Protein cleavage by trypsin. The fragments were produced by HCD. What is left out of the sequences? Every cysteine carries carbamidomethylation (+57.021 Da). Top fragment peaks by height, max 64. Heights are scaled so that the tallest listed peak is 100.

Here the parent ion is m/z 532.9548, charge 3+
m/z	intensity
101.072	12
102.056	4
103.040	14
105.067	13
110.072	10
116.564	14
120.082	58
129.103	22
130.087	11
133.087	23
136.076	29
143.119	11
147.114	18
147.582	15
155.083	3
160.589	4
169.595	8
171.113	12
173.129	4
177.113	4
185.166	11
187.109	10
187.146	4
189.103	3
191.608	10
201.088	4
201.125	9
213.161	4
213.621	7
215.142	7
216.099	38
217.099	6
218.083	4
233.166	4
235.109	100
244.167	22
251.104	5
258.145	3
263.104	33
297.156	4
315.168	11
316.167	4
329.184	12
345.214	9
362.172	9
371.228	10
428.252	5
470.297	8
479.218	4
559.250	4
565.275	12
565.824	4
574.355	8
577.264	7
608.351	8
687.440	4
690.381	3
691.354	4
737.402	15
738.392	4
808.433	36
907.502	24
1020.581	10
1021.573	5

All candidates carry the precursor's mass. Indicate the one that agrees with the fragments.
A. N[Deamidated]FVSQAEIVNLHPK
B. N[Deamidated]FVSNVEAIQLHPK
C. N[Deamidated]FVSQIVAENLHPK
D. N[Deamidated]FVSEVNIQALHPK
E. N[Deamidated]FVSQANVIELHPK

N[Deamidated]FVSQIVAENLHPK, choice C. Match counts for b and y ions: 7 for A, 4 for B, 10 for C, 4 for D and 6 for E.

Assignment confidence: confident, 99%
Annotation: y1 147.114, y2 244.167, y5 608.351, y6 737.402, y7 808.433, y8 907.502, y9 1020.581, b2 263.104, b3 362.172, b5 577.264, y1-18 129.103, y1-17 130.087, y10-18^2 565.824, b5-18 559.250, a2 235.109, internal VA-28 143.119, internal VA 171.113, internal IV-28 185.166, internal VS 187.109, internal AE 201.088, internal IV 213.161, internal SQ 216.099, internal VSQ-18 297.156, internal VSQ 315.168, internal SQI 329.184, internal VSQI 428.252, immonium Q 101.072, immonium E 102.056, immonium H 110.072, immonium F 120.082